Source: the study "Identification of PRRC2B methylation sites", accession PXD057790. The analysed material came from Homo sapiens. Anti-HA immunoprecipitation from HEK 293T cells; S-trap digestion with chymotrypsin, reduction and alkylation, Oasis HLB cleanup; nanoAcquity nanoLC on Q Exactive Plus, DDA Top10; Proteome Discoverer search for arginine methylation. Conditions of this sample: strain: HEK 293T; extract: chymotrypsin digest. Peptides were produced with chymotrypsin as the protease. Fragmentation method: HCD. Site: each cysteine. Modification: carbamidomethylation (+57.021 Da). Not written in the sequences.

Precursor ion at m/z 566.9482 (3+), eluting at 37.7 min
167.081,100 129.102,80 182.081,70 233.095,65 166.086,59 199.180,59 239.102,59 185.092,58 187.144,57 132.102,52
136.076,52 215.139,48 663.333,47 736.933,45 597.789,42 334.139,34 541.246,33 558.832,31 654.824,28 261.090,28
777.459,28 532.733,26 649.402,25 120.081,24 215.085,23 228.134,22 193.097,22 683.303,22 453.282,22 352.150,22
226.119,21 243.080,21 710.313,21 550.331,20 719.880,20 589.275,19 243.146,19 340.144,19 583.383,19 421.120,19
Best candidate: EMINKQNEQMHALL
ID confidence: strong, 90%
Close rivals: none close
Modified residues: none
Molecular formula: C71H119N21O23S2
Monoisotopic mass: 1697.8229 Da
Mass error: -0.1 ppm
Intensity explained: 22%
Cleavages seen: 4 of 13
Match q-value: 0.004
Taxon: Homo sapiens
Neutral mass: 1697.823 Da
What each peak is: [(132.102, "y1+"), (233.095, "a2+"), (243.080, "b2-H2O+"), (261.090, "b2+"), (340.144, "MHA internal"), (453.282, "y4+"), (654.824, "y11-NH3++"), (663.333, "y11++"), (683.303, "b11-H2O++"), (719.880, "y12++")]
Another precursor seems to contribute: LILKDPNKQVIRVY, 3+, precursor 567.01. Ions: y1+ 182.081, y4+ 550.331, b5+ 583.383, y5+ 649.402, y6+ 777.459